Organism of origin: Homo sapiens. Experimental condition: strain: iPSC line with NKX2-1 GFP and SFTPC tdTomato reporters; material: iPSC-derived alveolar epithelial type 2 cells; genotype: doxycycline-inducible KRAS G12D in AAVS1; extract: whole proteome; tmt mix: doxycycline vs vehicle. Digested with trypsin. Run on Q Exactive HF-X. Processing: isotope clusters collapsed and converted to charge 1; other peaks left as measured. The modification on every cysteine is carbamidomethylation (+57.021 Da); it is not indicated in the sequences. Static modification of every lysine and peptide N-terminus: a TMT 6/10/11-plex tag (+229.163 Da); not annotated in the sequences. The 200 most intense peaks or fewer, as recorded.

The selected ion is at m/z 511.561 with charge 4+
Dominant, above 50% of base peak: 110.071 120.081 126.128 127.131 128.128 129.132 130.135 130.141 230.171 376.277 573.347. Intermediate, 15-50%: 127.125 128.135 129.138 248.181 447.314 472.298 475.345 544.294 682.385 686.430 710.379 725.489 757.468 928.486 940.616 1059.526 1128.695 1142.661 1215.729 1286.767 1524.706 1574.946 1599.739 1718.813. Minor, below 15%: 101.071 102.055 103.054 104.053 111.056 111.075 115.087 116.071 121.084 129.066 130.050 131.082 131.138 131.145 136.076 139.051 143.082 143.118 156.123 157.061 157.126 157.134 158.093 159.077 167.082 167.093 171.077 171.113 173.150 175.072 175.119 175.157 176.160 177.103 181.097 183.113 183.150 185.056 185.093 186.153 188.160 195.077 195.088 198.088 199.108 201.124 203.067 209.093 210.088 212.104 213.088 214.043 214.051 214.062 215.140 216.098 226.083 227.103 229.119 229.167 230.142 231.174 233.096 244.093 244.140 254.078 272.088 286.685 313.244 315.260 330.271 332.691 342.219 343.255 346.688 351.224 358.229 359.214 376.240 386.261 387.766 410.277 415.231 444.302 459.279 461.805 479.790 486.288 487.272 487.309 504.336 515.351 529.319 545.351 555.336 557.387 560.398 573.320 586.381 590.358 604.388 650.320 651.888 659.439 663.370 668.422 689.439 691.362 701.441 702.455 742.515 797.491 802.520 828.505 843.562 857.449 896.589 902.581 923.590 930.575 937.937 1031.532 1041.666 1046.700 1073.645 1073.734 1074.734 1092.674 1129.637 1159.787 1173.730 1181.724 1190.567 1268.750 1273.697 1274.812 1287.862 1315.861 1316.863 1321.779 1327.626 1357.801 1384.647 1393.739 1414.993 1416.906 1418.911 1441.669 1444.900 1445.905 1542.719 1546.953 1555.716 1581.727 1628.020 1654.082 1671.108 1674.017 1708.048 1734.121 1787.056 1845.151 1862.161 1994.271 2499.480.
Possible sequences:
1. IETIAASSTPTPIRK (near certain)
Calculated mass: 2042.2141 Da; Bond coverage: 12 of 14; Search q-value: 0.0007; Source protein: Arf-GAP with GTPase, ANK repeat and PH domain-containing protein 3 (AGAP3, Q96P47); Taxon: Homo sapiens; Measured neutral mass: 2042.215 Da; Order not fixed by the main ion series: P12-R14
Peak identities:
102.055  E immonium
126.128  tag reporter
127.125  tag reporter
127.131  tag reporter
128.128  tag reporter
128.135  tag reporter
129.132  tag reporter
129.138  tag reporter
130.135  tag reporter
130.141  tag reporter
131.138  tag reporter
131.145  tag reporter
230.171  whole tag
231.174  whole tag 13C
315.260  a1
343.255  b1
376.277  y1
444.302  a2
461.805  y6-18^2
472.298  b2
515.351  y2-17
545.351  a3
555.336  b3-18
573.347  b3
668.422  b4-18
686.430  b4
725.489  y4-17
742.515  y4
757.468  b5
828.505  b6
843.562  y5
923.590  y6-17
940.616  y6
1041.666  y7
1128.695  y8
1215.729  y9
1268.750  y10-18
1286.767  y10
1357.801  y11